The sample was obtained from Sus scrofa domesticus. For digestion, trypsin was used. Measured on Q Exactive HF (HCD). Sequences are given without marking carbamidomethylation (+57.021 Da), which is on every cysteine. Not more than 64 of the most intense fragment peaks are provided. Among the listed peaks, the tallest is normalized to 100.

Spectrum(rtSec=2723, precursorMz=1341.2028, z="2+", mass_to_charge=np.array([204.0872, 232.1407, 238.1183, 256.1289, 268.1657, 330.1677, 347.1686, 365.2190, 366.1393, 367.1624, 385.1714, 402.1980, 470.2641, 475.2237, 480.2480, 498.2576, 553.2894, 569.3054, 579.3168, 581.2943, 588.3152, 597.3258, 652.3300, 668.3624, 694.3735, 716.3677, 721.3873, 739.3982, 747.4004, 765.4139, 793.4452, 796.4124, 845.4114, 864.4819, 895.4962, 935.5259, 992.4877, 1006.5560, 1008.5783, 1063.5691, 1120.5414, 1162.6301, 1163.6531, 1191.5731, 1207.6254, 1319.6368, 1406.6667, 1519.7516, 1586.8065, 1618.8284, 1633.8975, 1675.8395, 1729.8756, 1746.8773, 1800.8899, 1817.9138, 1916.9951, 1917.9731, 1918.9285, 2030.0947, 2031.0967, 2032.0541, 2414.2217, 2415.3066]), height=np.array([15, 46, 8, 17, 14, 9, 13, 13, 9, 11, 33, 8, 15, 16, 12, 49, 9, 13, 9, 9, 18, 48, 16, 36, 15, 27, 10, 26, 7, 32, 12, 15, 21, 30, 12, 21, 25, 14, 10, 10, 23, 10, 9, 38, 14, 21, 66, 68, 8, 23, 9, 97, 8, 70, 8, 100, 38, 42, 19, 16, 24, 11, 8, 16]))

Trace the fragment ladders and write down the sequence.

At charge 2+, a precursor m/z of 1341.2028 gives a neutral mass of 2680.391 Da.

y ions in order from the C-terminus, measured from water plus a proton (19.018):
y2 232.1407: +213.1229 = a gap that fits G + R, or N + V (order open)
y3 347.1686: +115.0279 = D
y4 475.2237: +128.0551 = Q
y5 588.3152: +113.0915 = L/I
y6 716.3677: +128.0525 = Q
y7 845.4114: +129.0437 = E
y8 992.4877: +147.0763 = F
y9 1120.5414: +128.0537 = Q
y10 1191.5731: +71.0317 = A
y11 1319.6368: +128.0637 = Q
y12 1406.6667: +87.0299 = S
y13 1519.7516: +113.0849 = L/I
y14 1618.8284: +99.0768 = V
y15 1675.8395: +57.0111 = G
y16 1746.8773: +71.0378 = A
y17 1817.9138: +71.0365 = A
y18 1916.9951: +99.0813 = V
Whole peptide (MH+) minus the last y ion: 764.40 = an unresolved gap

b ions read from the N-terminal end; the starting point is a proton (1.007):
b? 268.1657: +267.1584 = an unresolved gap
b? 365.2190: +97.0533 = P
b? 652.3300: +287.1110 = a gap that fits T + W (order open)
b? 765.4139: +113.0839 = L/I
b? 864.4819: +99.0680 = V
b? 935.5259: +71.0440 = A
b? 1006.5560: +71.0301 = A
b? 1063.5691: +57.0131 = G

Partial sequence: <gap 267.1584>P<gap 287.1110>LVAAGVLSQAQFEQLQD<gap 213.1229>. L stands for leucine or isoleucine, which have the same mass.

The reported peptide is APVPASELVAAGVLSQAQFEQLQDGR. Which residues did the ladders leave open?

The gap of 267.1584 is APV, calculated 267.158.
The gap of 287.1110 is ASE, calculated 287.112.
The gap of 213.1229 is GR, calculated 213.123.
Its calculated mass is 2680.382 Da, and the precursor gives 2680.391.

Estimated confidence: very high
Explained peaks: 232.1407 = y2 | 238.1183 = internal PAS-H2O | 256.1289 = internal PAS | 268.1657 = b3 | 330.1677 = internal SEL | 347.1686 = y3 | 365.2190 = b4 | 385.1714 = internal PASE | 475.2237 = y4 | 498.2576 = internal PASEL | 581.2943 = internal PVPASE | 588.3152 = y5 | 597.3258 = internal PASELV | 652.3300 = b7 | 716.3677 = y6 | 747.4004 = b8-H2O | 765.4139 = b8 | 845.4114 = y7 | 864.4819 = b9 | 935.5259 = b10 | 992.4877 = y8 | 1006.5560 = b11 | 1063.5691 = b12 | 1120.5414 = y9 | 1191.5731 = y10 | 1207.6254 = y23++ | 1319.6368 = y11 | 1406.6667 = y12 | 1519.7516 = y13 | 1618.8284 = y14 | 1675.8395 = y15 | 1746.8773 = y16 | 1800.8899 = y17-NH3 | 1817.9138 = y17 | 1916.9951 = y18 | 2414.2217 = y23